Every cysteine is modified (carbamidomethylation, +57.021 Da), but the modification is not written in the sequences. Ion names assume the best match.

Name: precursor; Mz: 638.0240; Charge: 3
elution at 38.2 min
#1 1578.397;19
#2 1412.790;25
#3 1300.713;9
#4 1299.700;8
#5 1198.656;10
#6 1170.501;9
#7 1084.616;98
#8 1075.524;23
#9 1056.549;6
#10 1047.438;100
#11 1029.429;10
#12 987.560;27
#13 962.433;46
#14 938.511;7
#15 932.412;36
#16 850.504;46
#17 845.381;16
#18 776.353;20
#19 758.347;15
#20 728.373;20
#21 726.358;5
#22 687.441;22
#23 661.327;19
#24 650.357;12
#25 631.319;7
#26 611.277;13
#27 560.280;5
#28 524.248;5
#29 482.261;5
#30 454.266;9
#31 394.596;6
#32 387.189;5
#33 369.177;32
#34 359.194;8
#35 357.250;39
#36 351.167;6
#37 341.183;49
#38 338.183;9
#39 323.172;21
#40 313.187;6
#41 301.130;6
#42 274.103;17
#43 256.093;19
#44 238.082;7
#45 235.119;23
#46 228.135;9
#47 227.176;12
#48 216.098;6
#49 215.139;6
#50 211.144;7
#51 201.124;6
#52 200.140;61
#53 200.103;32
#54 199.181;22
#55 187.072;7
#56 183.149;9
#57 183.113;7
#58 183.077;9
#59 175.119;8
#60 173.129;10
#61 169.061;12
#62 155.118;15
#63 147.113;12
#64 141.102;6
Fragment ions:
* 147.113 = y1 +K
* 357.250 = y3 +PL
* 687.441 = y6 +TTK
* 850.504 = y7 +Y
* 987.560 = y8 +H
* 1084.616 = y9 +P
* 1198.656 = y10 +N
* 1299.700 = y11 +T
* 650.357 = y11²⁺
* 1412.790 = y12 +I
* 187.072 = b2 +EG
* 274.103 = b3 +S
* 387.189 = b4 +L
* 169.061 = b2-H2O
* 256.093 = b3-H2O
* 369.177 = b4-H2O
* 482.261 = b5-H2O
* 359.194 = a4
* 728.373 = PHYTTK internal
* 1300.713 = y11 13C
Match: EGSLIITNPHYTTKPLK
Est. probability: 99%
Mods: none
Molecular formula: C87H142N22O26
Precursor error: +1.9 ppm
Matched intensity: 37%
Bond coverage: 12 of 16
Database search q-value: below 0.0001
Measured neutral mass: 1911.050 Da
Order not fixed by the main ion series: E1-G2, T12-K14, P15-L16
Likely co-fragmented peptide: NIDSSFSGEYR (2+, m/z 637.79): y1 175.119, b2 228.135, y2 338.183, y4 524.248, y5 611.277, y6 758.347, y7 845.381, y8 932.412, y9 1047.438

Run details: The sample derives from Schistosoma mansoni. Sample details: material: esophageal fragment; time: adult, 45 days after mouse infection. Proteins were proteolysed with trypsin.